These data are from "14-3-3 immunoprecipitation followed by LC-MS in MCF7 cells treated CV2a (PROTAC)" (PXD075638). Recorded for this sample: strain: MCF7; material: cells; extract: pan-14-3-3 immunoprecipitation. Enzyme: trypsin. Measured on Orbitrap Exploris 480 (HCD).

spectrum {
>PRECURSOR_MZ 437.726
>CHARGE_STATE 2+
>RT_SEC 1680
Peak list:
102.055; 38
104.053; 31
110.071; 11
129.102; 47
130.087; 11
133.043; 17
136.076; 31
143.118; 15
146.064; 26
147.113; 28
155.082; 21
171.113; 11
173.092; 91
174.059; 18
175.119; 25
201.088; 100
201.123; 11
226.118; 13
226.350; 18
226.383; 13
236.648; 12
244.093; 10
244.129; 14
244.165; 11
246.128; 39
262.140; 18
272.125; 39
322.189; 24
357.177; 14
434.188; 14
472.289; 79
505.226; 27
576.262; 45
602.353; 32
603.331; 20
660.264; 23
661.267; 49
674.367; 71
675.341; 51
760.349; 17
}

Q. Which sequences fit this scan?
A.
1. AEAMPSLR, fairly high

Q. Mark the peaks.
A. [(102.06, "immonium E"), (104.05, "immonium M"), (173.09, "a2+"), (175.12, "y1+"), (201.09, "b2+"), (201.12, "internal-SL"), (236.65, "y4++"), (244.13, "a3+"), (272.13, "b3+"), (472.29, "y4+"), (603.33, "y5+"), (674.37, "y6+")]

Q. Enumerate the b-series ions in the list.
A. b2 and b3.

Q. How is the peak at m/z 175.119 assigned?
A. m/z 175.119 corresponds to y1+, i.e. the last residue (R), charge 1+.

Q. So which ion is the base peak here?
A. For m/z 201.088, the assignment is b2+: the first 2 residues (AE), charge 1+.

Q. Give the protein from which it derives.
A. Macrophage immunometabolism regulator (MACIR, Q96GV9), residues 85 to 92.